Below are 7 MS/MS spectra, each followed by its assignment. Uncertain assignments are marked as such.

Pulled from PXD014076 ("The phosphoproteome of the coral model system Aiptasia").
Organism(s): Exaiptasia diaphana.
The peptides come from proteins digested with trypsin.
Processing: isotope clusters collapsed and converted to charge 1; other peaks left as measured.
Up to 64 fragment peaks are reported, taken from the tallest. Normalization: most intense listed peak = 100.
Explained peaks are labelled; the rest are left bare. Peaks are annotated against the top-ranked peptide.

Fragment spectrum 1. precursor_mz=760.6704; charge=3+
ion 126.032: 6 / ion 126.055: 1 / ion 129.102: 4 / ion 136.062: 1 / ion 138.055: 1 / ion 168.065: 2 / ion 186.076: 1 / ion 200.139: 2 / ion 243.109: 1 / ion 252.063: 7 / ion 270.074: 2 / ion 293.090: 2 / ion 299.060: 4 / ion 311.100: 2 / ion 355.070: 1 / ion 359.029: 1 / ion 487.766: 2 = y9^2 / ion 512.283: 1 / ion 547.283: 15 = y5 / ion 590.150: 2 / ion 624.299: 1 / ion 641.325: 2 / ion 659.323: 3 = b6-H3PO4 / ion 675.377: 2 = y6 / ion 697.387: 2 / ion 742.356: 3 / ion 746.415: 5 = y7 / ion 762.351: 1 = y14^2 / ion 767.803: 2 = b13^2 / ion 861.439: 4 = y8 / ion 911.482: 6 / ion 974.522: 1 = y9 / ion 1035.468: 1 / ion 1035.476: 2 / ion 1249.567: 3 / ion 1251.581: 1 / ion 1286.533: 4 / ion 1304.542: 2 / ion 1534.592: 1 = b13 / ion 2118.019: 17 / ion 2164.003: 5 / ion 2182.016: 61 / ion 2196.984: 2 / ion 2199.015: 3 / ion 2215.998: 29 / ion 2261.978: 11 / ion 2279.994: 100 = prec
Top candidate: FASRQS(ph)GM(ox)ESELDAKPTSSR (confidence 0.50); or FAS(ph)RQSGM(ox)ESELDAKPTSSR (confidence 0.40); or another sequence or form (confidence 0.10)
Too few site-determining ions to place the modification firmly.

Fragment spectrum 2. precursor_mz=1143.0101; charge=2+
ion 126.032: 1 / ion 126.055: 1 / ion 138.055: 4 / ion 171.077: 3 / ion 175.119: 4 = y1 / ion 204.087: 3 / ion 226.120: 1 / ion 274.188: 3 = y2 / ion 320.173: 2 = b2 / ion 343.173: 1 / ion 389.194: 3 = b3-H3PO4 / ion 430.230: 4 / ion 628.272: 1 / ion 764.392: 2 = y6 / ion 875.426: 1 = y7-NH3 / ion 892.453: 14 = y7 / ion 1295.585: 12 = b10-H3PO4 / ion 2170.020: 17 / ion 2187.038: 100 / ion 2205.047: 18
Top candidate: RYS(ph)YEKEIEDQPYTEVR (confidence 0.90)
Calculated monoisotopic mass: 2284.0049 Da
Mass error: +0.3 ppm
Share of listed intensity explained: 21%

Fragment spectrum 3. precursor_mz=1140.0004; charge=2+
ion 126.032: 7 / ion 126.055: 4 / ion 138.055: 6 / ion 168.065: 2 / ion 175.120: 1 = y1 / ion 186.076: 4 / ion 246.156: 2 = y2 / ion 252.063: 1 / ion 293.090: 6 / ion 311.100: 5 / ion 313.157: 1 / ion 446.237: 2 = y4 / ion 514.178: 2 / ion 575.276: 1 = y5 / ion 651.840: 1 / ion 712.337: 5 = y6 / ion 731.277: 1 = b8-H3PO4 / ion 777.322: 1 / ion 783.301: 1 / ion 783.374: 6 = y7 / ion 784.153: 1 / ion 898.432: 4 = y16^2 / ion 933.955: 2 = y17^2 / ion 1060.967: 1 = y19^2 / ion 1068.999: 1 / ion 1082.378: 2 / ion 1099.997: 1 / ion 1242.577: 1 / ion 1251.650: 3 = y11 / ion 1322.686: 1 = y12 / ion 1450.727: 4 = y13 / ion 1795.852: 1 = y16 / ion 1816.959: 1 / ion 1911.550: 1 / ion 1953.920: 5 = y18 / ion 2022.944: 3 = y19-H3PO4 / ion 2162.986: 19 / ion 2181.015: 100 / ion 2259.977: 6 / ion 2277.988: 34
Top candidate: TGS(ph)SATEDQALNQIAHEAEAR (confidence 0.80); or TGSS(ph)ATEDQALNQIAHEAEAR (confidence 0.10); or T(ph)GSSATEDQALNQIAHEAEAR (confidence 0.10)
Too few site-determining ions to place the modification firmly.

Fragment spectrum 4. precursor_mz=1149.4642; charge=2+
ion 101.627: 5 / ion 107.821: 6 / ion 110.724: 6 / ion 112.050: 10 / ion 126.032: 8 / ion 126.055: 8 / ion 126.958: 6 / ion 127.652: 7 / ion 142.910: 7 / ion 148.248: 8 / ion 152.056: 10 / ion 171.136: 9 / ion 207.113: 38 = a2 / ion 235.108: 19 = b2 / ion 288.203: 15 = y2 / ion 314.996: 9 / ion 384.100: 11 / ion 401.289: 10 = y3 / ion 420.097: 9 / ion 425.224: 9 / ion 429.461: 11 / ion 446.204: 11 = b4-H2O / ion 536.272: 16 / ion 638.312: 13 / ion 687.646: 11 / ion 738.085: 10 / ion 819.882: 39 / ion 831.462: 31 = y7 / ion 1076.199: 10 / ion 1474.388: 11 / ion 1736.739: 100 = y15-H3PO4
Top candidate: SFTQPDS(ph)DNES(ph)VDSLDILR (confidence 0.80); or another sequence or form (confidence 0.20)

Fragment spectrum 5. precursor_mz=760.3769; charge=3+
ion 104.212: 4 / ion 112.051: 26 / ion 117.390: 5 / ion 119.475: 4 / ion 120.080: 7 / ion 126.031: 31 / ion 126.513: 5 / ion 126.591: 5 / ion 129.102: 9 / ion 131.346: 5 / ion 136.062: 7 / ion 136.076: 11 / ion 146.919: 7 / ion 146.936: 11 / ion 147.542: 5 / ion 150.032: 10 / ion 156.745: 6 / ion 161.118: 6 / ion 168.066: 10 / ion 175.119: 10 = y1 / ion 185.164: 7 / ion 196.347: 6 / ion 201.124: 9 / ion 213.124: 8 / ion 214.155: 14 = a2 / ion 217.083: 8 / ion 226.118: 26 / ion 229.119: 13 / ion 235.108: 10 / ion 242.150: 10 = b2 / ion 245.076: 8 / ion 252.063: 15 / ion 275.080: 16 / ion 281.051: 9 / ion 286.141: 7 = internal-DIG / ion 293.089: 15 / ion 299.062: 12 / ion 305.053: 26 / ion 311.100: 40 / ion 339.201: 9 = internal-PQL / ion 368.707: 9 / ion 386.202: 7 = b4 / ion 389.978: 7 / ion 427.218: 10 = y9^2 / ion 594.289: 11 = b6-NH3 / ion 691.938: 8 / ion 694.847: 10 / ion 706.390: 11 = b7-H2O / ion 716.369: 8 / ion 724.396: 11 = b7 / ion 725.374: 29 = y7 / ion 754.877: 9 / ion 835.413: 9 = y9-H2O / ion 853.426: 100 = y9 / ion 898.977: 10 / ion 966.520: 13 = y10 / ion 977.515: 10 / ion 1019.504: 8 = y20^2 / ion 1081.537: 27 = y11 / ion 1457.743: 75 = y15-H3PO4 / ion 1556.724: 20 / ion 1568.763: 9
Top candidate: QLGSPQLPS(ph)PLDIGAGAGEVHR (confidence 0.90)
Calculated monoisotopic mass: 2278.1107 Da
Mass error: -0.8 ppm
Share of listed intensity explained: 42%

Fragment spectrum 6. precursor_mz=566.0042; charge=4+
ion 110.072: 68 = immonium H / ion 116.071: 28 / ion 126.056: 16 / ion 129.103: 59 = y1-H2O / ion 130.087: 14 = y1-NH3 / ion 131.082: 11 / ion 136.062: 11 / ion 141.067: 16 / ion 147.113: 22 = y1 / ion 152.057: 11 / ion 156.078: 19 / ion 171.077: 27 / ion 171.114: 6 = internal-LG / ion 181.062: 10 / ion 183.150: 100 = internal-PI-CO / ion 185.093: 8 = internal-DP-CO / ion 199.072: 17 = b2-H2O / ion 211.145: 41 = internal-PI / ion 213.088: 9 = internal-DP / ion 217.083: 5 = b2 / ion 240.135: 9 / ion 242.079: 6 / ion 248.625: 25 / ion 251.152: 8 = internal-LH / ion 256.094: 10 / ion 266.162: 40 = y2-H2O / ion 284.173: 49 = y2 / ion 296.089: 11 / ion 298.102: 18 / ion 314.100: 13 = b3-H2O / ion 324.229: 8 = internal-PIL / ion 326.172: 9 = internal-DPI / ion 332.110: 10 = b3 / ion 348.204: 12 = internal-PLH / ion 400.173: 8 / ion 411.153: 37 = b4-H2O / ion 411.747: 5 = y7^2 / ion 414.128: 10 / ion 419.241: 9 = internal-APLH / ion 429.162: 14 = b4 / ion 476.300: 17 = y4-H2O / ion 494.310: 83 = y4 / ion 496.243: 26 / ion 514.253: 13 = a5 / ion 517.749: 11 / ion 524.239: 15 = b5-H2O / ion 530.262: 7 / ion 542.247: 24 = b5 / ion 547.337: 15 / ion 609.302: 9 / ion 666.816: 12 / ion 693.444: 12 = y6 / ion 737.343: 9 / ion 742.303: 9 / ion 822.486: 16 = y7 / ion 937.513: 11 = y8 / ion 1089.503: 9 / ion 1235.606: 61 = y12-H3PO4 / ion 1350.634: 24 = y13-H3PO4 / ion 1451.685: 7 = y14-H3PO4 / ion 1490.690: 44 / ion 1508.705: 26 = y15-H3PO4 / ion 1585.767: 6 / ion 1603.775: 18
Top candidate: ESDPILGTDGS(ph)GDDEKAPLHK (confidence 0.85); or ESDPILGT(ph)DGSGDDEKAPLHK (confidence 0.15)
Too few site-determining ions to place the modification firmly.
Calculated monoisotopic mass: 2259.9897 Da
Mass error: -0.9 ppm
Share of listed intensity explained: 67%

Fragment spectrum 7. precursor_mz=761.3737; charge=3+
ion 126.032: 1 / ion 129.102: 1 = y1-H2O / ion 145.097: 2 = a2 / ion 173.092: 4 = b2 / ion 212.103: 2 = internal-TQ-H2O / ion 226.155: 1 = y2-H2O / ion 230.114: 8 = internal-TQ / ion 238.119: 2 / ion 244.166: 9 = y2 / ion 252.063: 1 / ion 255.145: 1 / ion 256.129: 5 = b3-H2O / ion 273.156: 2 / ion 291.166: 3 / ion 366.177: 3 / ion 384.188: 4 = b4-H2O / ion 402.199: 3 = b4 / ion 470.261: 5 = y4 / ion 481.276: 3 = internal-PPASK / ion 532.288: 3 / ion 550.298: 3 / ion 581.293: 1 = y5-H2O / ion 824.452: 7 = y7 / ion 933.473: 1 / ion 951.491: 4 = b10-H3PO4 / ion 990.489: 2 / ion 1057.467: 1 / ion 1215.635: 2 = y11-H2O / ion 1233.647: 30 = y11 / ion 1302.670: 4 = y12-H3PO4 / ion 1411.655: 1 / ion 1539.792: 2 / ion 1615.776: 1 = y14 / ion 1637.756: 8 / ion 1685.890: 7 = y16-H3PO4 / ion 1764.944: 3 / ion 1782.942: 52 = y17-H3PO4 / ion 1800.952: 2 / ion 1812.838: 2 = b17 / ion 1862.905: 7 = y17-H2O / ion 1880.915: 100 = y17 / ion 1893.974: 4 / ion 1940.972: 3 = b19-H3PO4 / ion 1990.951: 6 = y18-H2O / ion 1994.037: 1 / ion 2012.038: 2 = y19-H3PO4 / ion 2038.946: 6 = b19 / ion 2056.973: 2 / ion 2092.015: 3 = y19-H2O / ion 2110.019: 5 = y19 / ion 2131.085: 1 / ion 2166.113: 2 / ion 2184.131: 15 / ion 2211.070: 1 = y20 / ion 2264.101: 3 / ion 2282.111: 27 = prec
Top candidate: ATTQPPASKS(ph)PPSQPKEPEPK (confidence 0.90)
Calculated monoisotopic mass: 2281.0991 Da
Mass error: +0.1 ppm
Share of listed intensity explained: 82%